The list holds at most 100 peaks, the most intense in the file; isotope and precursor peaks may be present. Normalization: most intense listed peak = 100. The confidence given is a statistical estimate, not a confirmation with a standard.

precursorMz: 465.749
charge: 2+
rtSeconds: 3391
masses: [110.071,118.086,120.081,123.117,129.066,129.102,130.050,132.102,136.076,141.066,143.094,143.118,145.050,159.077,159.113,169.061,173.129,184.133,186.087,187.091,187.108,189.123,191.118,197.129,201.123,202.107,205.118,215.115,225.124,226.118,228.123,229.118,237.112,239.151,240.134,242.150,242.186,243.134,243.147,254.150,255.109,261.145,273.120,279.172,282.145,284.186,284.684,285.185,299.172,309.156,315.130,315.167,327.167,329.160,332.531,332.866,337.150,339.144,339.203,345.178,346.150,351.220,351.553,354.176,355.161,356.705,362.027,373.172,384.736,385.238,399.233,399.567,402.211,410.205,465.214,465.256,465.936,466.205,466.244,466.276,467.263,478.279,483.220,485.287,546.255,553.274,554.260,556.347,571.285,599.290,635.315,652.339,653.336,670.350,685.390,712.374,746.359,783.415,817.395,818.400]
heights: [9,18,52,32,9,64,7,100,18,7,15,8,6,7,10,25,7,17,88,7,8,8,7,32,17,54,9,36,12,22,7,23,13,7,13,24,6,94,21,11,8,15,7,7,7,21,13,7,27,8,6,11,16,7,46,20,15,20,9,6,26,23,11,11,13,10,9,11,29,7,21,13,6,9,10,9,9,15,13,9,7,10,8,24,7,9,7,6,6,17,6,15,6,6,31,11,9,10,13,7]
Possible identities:
  GQIQGSVEL | very high
Modified residues: none; Elemental formula: C39H67N11O15; Calculated mass: 929.4818 Da; Intensity explained: 26%; Bonds covered: 5 of 8; Protein match: Gasdermin-D (GSDMD, P57764); Residues: 88-96; Measured neutral mass: 929.483 Da; Residues the ladder does not order: G1-Q2, Q4-S6
Peak annotations: {"132.10": "y1", "243.13": "y2-H2O", "186.09": "b2", "299.17": "b3", "169.06": "b2-NH3", "261.15": "y2", "652.34": "b7-H2O", "373.17": "internal GSVE", "553.27": "b6-H2O", "410.21": "b4-NH3", "255.11": "internal QGS-H2O", "187.09": "b2+i", "554.26": "b6-NH3", "282.15": "b3-NH3", "273.12": "internal QGS", "571.29": "b6", "670.35": "b7"}

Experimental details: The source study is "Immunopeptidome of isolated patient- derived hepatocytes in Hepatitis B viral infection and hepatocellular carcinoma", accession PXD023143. Sample organism: Homo sapiens. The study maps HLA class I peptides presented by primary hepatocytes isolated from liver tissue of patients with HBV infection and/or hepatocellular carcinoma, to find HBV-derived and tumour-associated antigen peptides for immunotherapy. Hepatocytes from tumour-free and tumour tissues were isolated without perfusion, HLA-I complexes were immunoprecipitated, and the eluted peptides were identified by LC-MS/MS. Note that the peptides were measured with no protease digestion. Spectra were recorded on Orbitrap Fusion Lumos using HCD fragmentation.